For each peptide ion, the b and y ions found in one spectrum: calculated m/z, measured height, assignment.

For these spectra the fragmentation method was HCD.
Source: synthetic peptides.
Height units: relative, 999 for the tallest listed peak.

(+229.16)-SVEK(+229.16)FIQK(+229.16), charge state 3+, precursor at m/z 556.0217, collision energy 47
317.202 999 b1
376.276 869 y1
416.271 470 b2
451.789 260 b4²⁺
504.334 679 y2
525.323 290 b5²⁺
545.313 669 b3
561.376 60 y5²⁺
581.865 70 b6²⁺
617.418 310 y3
625.897 40 y6²⁺
645.895 40 b7²⁺
675.431 20 y7²⁺
764.487 270 y4
902.571 60 b4
1049.640 30 b5

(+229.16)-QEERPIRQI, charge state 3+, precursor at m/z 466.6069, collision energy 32
132.102 40 y1
260.160 20 y2
313.703 120 y5²⁺
358.229 180 b1
386.711 390 b4²⁺
391.753 160 y6²⁺
416.262 70 y3
456.275 999 y7²⁺
487.271 839 b2
491.780 160 b6²⁺
520.796 30 y8²⁺
529.346 40 y4
569.830 150 b7²⁺
616.314 140 b3
626.398 450 y5

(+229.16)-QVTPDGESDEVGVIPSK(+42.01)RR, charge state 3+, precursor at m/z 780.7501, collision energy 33
175.119 130 y1
343.209 130 y5²⁺
358.229 180 b1
399.751 40 y6²⁺
457.297 200 b2
477.796 100 y8²⁺
527.330 310 y9²⁺
558.345 420 b3
591.851 679 y10²⁺
649.365 30 y11²⁺
685.410 150 y5
692.881 200 y12²⁺
770.425 380 b5
785.913 999 y14²⁺
798.494 70 y6
827.446 50 b6
891.953 240 y16²⁺
942.477 150 y17²⁺
954.584 40 y8
956.489 170 b7
992.011 250 y18²⁺
1043.521 40 b8
1083.566 100 b18²⁺
1158.548 170 b9
1287.590 120 b10
1443.680 50 b12

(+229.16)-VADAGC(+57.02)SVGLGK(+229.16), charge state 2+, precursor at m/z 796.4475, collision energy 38
329.239 669 b1
376.276 270 y1
400.276 300 b2
433.297 579 y2
515.303 999 b3
546.381 140 y3
586.340 150 b4
603.403 490 y4
643.361 100 b5
702.471 110 y5
789.503 120 y6
803.392 120 b6
890.424 140 b7
949.534 40 y7
989.492 80 b8
1006.555 100 y8
1046.514 120 b9
1077.592 190 y9
1159.598 50 b10
1192.619 50 y10
1216.619 30 b11
1263.656 100 y11

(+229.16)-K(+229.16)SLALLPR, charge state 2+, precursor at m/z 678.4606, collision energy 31
175.119 200 y1
272.172 360 y2
385.256 90 y3
429.794 120 b4²⁺
486.336 430 b5²⁺
498.340 50 y4
542.878 999 b6²⁺
569.377 60 y5
587.428 180 b1
591.405 70 b7²⁺
674.460 50 b2
682.461 60 y6
769.493 240 y7
787.544 70 b3
858.581 150 b4
971.665 360 b5
1084.749 669 b6

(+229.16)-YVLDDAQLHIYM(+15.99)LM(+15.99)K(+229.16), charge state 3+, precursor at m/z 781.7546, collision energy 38
376.276 420 y1
393.234 320 b1
492.302 390 b2
523.311 140 y2
598.822 20 y7²⁺
605.386 310 b3
636.395 140 y3
642.843 929 b9²⁺
699.385 240 b10²⁺
720.413 480 b4
780.917 130 b11²⁺
783.431 50 y4
835.440 889 b5
854.434 40 b12²⁺
906.477 490 b6
946.494 80 y5
1034.536 999 b7
1059.578 20 y6
1147.620 699 b8
1284.679 20 b9

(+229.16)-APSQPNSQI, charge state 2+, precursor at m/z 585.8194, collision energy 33
132.102 10 y1
260.160 40 y2
301.207 120 b1
347.193 40 y3
485.292 90 b3
558.288 110 y5
613.351 999 b4
824.446 150 b6
911.478 70 b7
1039.537 10 b8

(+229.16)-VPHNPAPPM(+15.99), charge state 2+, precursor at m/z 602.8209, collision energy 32
166.053 30 y1
263.106 190 y2
329.239 130 b1
339.200 320 b4²⁺
360.159 999 y3
387.727 100 b5²⁺
423.245 200 b6²⁺
426.291 20 b2
471.772 20 b7²⁺
528.249 20 y5
563.350 100 b3
677.393 170 b4
774.446 70 b5
845.483 310 b6

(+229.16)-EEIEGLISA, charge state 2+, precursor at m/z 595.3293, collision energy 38
177.087 300 y2
290.171 20 y3
359.213 40 b1
488.255 150 b2
601.339 160 b3
730.382 140 b4
787.404 999 b5
900.488 569 b6
1013.572 40 b7

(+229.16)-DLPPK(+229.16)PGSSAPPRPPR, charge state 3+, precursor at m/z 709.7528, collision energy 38
175.119 160 y1
345.197 999 b1
360.219 160 y6²⁺
369.224 340 y3
458.281 689 b2
505.326 719 b5²⁺
555.334 130 b3
559.807 140 y11²⁺
625.879 70 b8²⁺
669.395 240 b9²⁺
704.914 160 b10²⁺
719.431 90 y6
786.962 160 y13²⁺
835.489 490 y14²⁺
877.500 160 y8
892.031 340 y15²⁺
977.070 160 b15²⁺
1118.607 240 y11

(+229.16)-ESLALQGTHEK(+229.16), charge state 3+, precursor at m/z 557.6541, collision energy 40
321.692 360 y3²⁺
359.213 120 b1
372.216 40 y4²⁺
376.276 559 y1
400.727 50 y5²⁺
446.245 230 b2
505.318 749 y2
521.298 20 y7²⁺
556.817 10 y8²⁺
559.329 509 b3
583.822 10 b9²⁺
613.359 20 y9²⁺
630.366 999 b4
642.377 250 y3
743.450 320 b5
800.446 140 y5
871.509 90 b6
928.530 80 b7
1029.578 40 b8
1041.589 10 y7

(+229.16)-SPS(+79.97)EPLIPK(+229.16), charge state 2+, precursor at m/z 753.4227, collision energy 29
317.202 460 b1
376.276 160 y1
398.778 10 y5²⁺
414.255 10 b2
473.328 999 y2
581.253 20 b3
586.413 70 y3
595.325 20 y8²⁺
699.497 10 y4
710.296 60 b4
796.549 220 y5
920.433 20 b6
925.592 40 y6
1033.517 90 b7

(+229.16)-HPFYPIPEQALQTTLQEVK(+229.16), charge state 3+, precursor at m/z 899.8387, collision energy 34
367.229 420 b1
376.276 529 y1
387.710 160 b4²⁺
436.237 90 b5²⁺
475.344 360 y2
492.779 100 b6²⁺
541.305 40 b7²⁺
604.387 380 y3
605.827 30 b8²⁺
611.350 120 b3
669.856 180 b9²⁺
705.374 460 b10²⁺
732.445 579 y4
761.916 110 b11²⁺
774.414 480 b4
825.946 130 b12²⁺
845.529 310 y5
857.483 80 y13²⁺
871.466 80 b5
946.577 320 y6
984.550 999 b6
1047.625 310 y7
1175.683 190 y8
1210.646 50 b8
1288.767 50 y9
1409.741 80 b10
1522.826 80 b11
1713.958 50 y13

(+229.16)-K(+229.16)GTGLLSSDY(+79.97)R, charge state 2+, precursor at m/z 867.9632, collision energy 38
175.119 140 y1
418.149 999 y2
458.305 40 b5²⁺
514.847 50 b6²⁺
533.176 20 y3
558.363 40 b7²⁺
587.428 160 b1
620.208 30 y4
644.450 30 b2
659.393 100 b9²⁺
707.240 50 y5
745.497 30 b3
780.907 30 b10²⁺
802.519 40 b4
820.324 30 y6
915.603 60 b5
933.408 10 y7
990.429 20 y8
1028.687 60 b6
1091.477 10 y9
1115.719 20 b7
1148.498 50 y10
1317.778 170 b9